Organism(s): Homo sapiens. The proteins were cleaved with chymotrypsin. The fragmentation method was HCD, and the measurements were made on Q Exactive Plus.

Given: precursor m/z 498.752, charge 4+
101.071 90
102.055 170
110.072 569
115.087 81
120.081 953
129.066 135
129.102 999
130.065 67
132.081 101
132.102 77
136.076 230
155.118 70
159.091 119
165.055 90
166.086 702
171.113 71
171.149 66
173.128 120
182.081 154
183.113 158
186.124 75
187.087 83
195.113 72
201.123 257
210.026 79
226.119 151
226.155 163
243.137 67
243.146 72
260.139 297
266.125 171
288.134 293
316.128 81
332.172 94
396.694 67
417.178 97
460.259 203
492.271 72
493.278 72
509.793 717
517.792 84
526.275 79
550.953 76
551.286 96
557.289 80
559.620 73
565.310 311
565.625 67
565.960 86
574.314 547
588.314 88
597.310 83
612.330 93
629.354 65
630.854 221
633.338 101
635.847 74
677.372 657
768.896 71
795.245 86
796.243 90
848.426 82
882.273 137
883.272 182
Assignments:
- 102.06: Imm-E
- 136.08: Imm-Y
- 159.09: Imm-W
- 182.08: y1
- 260.14: a2
- 288.13: b2
- 417.18: b3
- 460.26: y7²⁺
- 509.79: y8²⁺
- 565.31: y9-H2O²⁺
- 574.31: y9²⁺
- 630.85: y10²⁺
- 677.37: y5
Putative peptide: TWENSNLEVNKPKNRY, probability 0.99
PTMs: none
Formula: C87H134N26O28
Calculated mass: 1990.9861 Da
Explained intensity: 34%
Cleavages seen: 8 of 15
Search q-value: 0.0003
Organism: Homo sapiens
Observed mass: 1990.979 Da
Residues the ladder does not order: T1-W2, N4-N6, N10-K11, P12-R15